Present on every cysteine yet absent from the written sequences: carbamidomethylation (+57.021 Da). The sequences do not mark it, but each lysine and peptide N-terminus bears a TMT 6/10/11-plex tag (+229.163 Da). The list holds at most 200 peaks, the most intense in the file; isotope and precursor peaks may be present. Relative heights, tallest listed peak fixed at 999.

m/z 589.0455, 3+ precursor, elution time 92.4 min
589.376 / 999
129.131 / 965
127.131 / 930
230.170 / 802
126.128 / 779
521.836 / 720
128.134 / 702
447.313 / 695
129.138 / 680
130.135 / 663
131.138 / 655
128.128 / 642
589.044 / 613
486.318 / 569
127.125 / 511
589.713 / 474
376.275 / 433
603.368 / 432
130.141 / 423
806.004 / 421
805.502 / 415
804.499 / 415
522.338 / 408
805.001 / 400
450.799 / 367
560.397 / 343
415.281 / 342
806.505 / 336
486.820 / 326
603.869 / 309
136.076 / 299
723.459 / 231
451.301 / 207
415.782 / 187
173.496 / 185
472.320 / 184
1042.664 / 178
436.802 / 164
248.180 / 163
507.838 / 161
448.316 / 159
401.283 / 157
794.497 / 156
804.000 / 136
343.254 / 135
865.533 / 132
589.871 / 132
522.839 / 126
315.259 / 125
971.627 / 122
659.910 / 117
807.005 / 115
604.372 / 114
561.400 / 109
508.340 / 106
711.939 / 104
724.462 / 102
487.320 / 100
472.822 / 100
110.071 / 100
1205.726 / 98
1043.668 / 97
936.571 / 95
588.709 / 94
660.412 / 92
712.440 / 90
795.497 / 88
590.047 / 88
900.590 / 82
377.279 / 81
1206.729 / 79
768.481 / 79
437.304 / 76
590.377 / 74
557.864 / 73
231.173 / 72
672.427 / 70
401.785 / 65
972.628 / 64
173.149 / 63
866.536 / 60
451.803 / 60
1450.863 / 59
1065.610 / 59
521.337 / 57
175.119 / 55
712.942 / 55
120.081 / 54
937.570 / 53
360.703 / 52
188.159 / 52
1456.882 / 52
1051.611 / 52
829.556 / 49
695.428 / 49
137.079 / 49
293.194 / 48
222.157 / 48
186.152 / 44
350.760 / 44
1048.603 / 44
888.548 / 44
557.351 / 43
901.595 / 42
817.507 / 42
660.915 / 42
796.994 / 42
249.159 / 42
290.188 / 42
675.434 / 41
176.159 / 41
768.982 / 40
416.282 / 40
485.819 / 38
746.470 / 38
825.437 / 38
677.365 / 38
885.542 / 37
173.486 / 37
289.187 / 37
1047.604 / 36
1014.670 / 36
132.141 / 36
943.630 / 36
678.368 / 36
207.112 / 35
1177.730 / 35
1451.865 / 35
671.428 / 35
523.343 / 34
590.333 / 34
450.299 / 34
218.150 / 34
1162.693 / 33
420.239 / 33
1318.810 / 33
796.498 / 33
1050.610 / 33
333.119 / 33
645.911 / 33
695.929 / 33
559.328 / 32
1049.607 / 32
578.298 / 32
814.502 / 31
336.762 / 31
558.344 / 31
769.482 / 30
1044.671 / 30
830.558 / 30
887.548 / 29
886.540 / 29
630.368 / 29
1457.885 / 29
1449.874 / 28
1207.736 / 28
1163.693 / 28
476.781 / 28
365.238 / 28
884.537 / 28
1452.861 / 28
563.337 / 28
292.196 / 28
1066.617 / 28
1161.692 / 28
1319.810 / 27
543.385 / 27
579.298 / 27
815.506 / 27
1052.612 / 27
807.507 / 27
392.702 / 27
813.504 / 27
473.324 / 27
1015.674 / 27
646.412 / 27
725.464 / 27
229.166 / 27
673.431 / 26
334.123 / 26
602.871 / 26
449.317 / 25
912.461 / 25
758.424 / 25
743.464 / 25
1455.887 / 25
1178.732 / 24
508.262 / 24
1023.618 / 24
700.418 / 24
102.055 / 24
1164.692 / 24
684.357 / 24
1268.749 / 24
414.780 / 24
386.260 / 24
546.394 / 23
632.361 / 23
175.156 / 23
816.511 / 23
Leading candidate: IKEAAAYIAK
Posterior probability: 0.99
Formula: C74[13C]12H144N15[15N]3O20
Precursor mass error: +1.6 ppm
Bond coverage: 9 of 9
Neutral mass: 1764.115 Da
Order not fixed by the main ion series: none
Assignments: imm E = 102.055, reporter ion = 126.128, reporter ion = 127.125, reporter ion = 127.131, reporter ion = 128.128, reporter ion = 128.134, reporter ion = 129.131, reporter ion = 129.138, reporter ion = 130.135, reporter ion = 130.141, reporter ion = 131.138, reporter ion iso1 = 132.141, imm Y = 136.076, imm Y iso1 = 137.079, cleaved tag = 230.170, cleaved tag iso1 = 231.173, a1 = 315.259, b1 = 343.254, b2^2 = 350.760, y1 = 376.275, y1 iso1 = 377.279, b3^2 = 415.281, b3^2 iso1 = 415.782, b3^2 iso2 = 416.282, y2 = 447.313, y2 iso1 = 448.316, y2 iso2 = 449.317, b4^2 = 450.799, b4^2 iso1 = 451.301, b4^2 iso2 = 451.803, b5^2 = 486.318, b5^2 iso1 = 486.820, b5^2 iso2 = 487.320, b6^2 = 521.836, b6^2 iso1 = 522.338, b6^2 iso2 = 522.839, b6^2 iso3 = 523.343, int KEA = 558.344, y3 = 560.397, y3 iso1 = 561.400, precursor^3 = 589.044, precursor^3 iso1 = 589.376, precursor^3 iso2 = 589.713, precursor^3 iso3 = 590.047, b7^2 = 603.368, b7^2 iso1 = 603.869, b7^2 iso2 = 604.372, b8^2 = 659.910, b8^2 iso1 = 660.412, b8^2 iso2 = 660.915, b9^2 = 695.428, b9^2 iso1 = 695.929, y9^2 = 711.939, y9^2 iso1 = 712.440, y9^2 iso2 = 712.942, y4 = 723.459, y4 iso1 = 724.462, y4 iso2 = 725.464, y5 = 794.497, y5 iso1 = 795.497, y5 iso2 = 796.498, b3 = 829.556, b3 iso1 = 830.558, y6 = 865.533, y6 iso1 = 866.536, b4 = 900.590, b4 iso1 = 901.595, y7 = 936.571, y7 iso1 = 937.570, a5 = 943.630, b5 = 971.627, b5 iso1 = 972.628, a6 = 1014.670, a6 iso1 = 1015.674, b6 = 1042.664, b6 iso1 = 1043.668, b6 iso2 = 1044.671, y8-H2O = 1047.604, y8-H2O iso1 = 1048.603, y8-H2O iso2 = 1049.607, y8-H2O iso3 = 1050.610, y8 = 1065.610, y8 iso1 = 1066.617, a7 = 1177.730, a7 iso1 = 1178.732, b7 = 1205.726, b7 iso1 = 1206.729, b7 iso2 = 1207.736, b8 = 1318.810, b8 iso1 = 1319.810

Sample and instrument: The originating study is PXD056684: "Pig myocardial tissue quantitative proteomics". organism=Sus scrofa domesticus. Enzymatic digestion was performed using trypsin. Instrument: Orbitrap Fusion, HCD.